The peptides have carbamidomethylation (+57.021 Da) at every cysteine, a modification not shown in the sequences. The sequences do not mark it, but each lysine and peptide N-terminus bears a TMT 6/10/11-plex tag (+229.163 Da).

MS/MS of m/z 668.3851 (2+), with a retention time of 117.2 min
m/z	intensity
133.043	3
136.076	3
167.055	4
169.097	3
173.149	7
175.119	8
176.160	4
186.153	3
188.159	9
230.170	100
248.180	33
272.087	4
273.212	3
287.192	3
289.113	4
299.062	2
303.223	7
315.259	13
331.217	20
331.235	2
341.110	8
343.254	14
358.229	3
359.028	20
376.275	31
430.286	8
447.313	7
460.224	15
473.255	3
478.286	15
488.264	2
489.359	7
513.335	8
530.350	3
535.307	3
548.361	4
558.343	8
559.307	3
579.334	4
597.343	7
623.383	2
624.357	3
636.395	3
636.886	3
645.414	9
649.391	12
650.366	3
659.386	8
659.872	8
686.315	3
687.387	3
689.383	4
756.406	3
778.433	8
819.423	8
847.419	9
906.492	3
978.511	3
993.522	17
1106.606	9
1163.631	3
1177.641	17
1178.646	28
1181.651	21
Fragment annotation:
376.275,y1 +K
489.359,y2 +L
649.391,y3 +C
778.433,y4 +E
906.492,y5 +Q
993.522,y6 +S
343.254,b1 +L
430.286,b2 +S
558.343,b3 +Q
687.387,b4 +E
847.419,b5 +C
488.264,y6-H2O++
315.259,a1
530.350,a3
819.423,a5
659.386,p-H2O++
659.872,p-NH3++
133.043,imm(C(cam))
230.170,whole tag
Proposed sequence: LSQECLK
Confidence: 90%
Formula: C52[13C]8H104N12[15N]2O17S; Monoisotopic mass: 1334.7634 Da; Precursor error: -5.8 ppm; Matched intensity: 44%; Cleavages seen: 6 of 6; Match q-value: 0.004; Protein: Tripartite motif-containing protein 14 (TRIM14, Q14142); Residues: 71-77; Taxon: Homo sapiens; Precursor neutral mass: 1334.756 Da

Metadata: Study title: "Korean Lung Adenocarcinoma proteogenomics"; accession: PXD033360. The sample derives from Homo sapiens. Recorded for this sample: material: lung tissue; clinical group: never-smoker lung adenocarcinoma without EGFR or ALK alteration; extract: tryptic peptides, high-pH reversed-phase fraction, global proteome; fraction: 24. Proteins were cut into peptides with trypsin. Instrument and fragmentation method: Q Exactive, HCD.